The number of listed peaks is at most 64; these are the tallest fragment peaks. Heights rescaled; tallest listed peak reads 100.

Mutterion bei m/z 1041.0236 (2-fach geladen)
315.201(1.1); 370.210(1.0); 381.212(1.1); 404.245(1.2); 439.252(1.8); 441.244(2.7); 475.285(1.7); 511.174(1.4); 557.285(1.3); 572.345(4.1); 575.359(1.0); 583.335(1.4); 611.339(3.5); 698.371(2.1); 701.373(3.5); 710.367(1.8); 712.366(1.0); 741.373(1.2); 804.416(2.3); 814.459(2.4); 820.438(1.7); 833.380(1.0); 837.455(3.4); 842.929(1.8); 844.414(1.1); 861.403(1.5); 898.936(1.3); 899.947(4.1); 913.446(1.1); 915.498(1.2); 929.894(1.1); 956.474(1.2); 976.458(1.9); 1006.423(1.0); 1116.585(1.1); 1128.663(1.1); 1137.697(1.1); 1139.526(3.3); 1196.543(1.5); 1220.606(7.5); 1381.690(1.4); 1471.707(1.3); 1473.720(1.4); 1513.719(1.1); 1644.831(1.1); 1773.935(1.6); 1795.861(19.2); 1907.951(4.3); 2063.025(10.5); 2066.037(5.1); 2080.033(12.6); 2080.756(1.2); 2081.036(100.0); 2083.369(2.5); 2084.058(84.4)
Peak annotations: 404.25 (y4+); 475.29 (y5+ +A); 572.35 (y6+ +P); 701.37 (y7+ +E); 814.46 (y8+ +L); 1220.61 (y12+); 1795.86 (y17+); 611.34 (b6+); 698.37 (b7+ +S); 976.46 (b9+ +YD); 1139.53 (b10+ +Y); 1196.54 (b11+ +G); 2081.04 (parent+)
ID: ATLPDLSYDYGALEPAISGK
Assignment confidence: 0.99
Mods: none
Chemical formula: C94H145N21O32
Precursor error: -1.8 ppm
Explained intensity: 47%
Cleavages seen: 12 of 19
Species: Periconia digitata
Precursor neutral mass: 2080.033 Da
Order taken from the database: A1-L3, P4-L6, I17-K20

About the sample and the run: Sample species: Periconia digitata. Mycelium ground in liquid nitrogen, sequential Tris/NaCl/urea/guanidine extraction, reduction, alkylation, trypsin digestion, C18 cleanup; nanoUHPLC timsTOF Pro PASEF DDA, Aurora C18 column, 57 min gradient. The sample: strain: Y3 (CNCM I-4278); material: mycelium. Proteins were cut into peptides with trypsin. Mass spectrometer: timsTOF Pro.